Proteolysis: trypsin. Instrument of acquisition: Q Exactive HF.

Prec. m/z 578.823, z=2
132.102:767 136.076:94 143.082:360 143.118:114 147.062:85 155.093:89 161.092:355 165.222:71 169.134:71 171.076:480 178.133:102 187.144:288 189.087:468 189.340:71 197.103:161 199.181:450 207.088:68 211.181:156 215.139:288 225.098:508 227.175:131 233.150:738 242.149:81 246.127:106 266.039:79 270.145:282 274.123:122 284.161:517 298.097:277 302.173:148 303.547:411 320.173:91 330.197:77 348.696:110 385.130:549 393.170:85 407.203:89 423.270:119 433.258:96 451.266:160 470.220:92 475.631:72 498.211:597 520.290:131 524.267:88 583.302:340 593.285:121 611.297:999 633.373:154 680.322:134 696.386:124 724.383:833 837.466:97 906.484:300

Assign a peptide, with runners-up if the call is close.
LLSHC[Carbamidomethyl]LLSTL
Certainty: very strong

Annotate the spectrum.
132.102 is y1, 233.150 is y2, 227.175 is b2, 451.266 is b4, 611.297 is b5, 724.383 is b6, 837.466 is b7, 215.139 is y2-H2O, 302.173 is y3-H2O, 593.285 is b5-H2O, 906.484 is b8-H2O, 199.181 is a2, 423.270 is a4, 583.302 is a5, 696.386 is a6, 385.130 is internal SHC[Carbamidomethyl], 498.211 is internal LSHC[Carbamidomethyl], 524.267 is internal HC[Carbamidomethyl]LL